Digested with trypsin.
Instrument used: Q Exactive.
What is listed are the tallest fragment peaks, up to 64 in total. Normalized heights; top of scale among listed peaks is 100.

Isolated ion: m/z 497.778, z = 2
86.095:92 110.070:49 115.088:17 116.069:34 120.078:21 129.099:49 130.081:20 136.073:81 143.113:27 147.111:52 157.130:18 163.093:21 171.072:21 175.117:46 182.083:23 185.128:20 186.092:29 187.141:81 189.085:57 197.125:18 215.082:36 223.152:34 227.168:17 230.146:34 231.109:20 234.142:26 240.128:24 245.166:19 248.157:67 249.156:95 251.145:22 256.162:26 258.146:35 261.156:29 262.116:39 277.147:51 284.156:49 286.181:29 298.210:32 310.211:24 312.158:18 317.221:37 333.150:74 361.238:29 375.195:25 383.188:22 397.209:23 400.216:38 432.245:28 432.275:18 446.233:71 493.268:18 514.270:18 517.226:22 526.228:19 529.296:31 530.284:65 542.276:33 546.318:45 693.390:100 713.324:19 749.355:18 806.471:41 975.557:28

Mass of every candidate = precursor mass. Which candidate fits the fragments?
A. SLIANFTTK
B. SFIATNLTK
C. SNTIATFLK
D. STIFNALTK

Final answer: D, STIFNALTK. Ion types: b and y; matched: 2 for A, 3 for B, 1 for C and 8 for D.

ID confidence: 0.99
Fragment assignments: y1 at 147.111 | y2 at 248.157 | y3 at 361.238 | y4 at 432.275 | y5 at 546.318 | y6 at 693.390 | y7 at 806.471 | b2 at 189.085 | y1-H2O at 129.099 | y2-H2O at 230.146 | y5-NH3 at 529.296 | b2-H2O at 171.072 | b3-H2O at 284.156 | int. FNA at 333.150 | int. IFN at 375.195 | int. NALT at 400.216 | int. IFNA at 446.233 | immonium L/I at 86.095 | immonium F at 120.078